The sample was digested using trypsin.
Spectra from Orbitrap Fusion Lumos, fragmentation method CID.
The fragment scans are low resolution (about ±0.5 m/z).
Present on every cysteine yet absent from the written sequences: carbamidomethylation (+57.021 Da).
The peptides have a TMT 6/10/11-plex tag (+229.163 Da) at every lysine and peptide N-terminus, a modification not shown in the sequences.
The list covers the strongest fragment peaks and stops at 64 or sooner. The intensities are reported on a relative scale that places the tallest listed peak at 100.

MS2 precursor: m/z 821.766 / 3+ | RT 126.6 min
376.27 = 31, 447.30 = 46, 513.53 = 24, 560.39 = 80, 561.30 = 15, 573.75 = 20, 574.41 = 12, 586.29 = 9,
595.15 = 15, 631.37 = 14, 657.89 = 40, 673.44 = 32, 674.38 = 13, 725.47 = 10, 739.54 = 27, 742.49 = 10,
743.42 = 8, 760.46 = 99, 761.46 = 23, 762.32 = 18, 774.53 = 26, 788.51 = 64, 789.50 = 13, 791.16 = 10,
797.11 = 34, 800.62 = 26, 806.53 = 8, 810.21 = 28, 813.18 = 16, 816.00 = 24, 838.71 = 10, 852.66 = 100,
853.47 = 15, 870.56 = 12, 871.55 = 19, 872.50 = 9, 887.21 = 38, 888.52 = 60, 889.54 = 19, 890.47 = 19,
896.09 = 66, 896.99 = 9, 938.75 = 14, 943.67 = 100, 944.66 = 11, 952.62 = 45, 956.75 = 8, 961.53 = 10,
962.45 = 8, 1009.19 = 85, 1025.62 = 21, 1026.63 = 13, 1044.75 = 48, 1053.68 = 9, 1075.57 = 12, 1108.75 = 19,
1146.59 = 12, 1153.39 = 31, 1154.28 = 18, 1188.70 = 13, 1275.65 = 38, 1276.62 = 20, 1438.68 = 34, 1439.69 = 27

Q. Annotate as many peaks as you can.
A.
376.27  y1 +K
447.30  y2 +A
560.39  y3 +L
673.44  y4 +I
760.46  y5 +S
888.52  y6 +Q
1025.62  y7 +H
513.53  y7²⁺
1188.70  y8 +Y
595.15  y8²⁺
1053.68  y16²⁺
631.37  b3 +QCI
890.47  b5 +MQ
961.53  b6 +A
1075.57  b7 +N
1146.59  b8 +A
573.75  b8²⁺
1275.65  b9 +E
1438.68  b10 +Y
788.51  b11²⁺ +H
852.66  b12²⁺ +Q
896.09  b13²⁺ +S
952.62  b14²⁺ +I
1009.19  b15²⁺ +L
1044.75  b16²⁺ +A
742.49  y5-H2O
870.56  y6-H2O
871.55  y6-NH3
943.67  b14-H2O²⁺
816.00  precursor-H2O³⁺
561.30  y3+i
674.38  y4+i
761.46  y5+i
872.50  y6-NH3+i
889.54  y6+i
1026.63  y7+i
1276.62  b9+i
1439.69  b10+i

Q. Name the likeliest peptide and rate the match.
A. QCIMQANAEYHQSILAK, probability 0.99